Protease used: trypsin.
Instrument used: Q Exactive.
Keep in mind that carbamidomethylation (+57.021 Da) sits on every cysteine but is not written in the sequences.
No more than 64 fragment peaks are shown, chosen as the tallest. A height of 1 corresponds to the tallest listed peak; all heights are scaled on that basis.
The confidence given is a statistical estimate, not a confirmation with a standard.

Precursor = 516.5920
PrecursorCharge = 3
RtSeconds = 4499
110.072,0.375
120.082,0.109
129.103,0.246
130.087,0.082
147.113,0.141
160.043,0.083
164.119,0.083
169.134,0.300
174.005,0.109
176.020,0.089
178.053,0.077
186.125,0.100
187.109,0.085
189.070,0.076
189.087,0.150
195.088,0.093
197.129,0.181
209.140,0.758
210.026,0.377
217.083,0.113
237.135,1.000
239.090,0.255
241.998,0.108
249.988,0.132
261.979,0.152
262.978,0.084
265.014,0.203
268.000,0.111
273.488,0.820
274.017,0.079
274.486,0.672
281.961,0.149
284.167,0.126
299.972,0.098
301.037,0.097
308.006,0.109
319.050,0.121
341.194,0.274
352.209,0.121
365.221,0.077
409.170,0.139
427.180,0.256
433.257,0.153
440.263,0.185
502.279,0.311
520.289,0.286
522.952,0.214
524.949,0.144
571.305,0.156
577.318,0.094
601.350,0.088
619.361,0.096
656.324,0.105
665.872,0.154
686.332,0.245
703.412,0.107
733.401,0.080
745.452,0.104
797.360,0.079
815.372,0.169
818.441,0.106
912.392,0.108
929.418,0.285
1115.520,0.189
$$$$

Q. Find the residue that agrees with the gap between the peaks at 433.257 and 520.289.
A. Here the gap is 87.032, a match for serine (S) with its residue mass of 87.032.

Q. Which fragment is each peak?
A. 147.113 -> y1, 341.194 -> y3, 440.263 -> y4, 571.305 -> y5, 686.332 -> y6, 815.372 -> y7, 929.418 -> y8, 1115.520 -> y10, 656.324 -> y12++, 237.135 -> b2, 433.257 -> b4, 520.289 -> b5, 619.361 -> b6, 733.401 -> b7, 129.103 -> y1-H2O, 130.087 -> y1-NH3, 797.360 -> y7-H2O, 912.392 -> y8-NH3, 502.279 -> b5-H2O, 601.350 -> b6-H2O, 209.140 -> a2, 169.134 -> internal VP-CO, 187.109 -> internal VS, 195.088 -> internal GH, 197.129 -> internal VP, 110.072 -> immonium H

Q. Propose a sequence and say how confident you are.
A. HVPVSVNEDMVGHK
Posterior probability: 0.99

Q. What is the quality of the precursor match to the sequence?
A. Theoretical m/z 516.5927; mass error -1.3 ppm.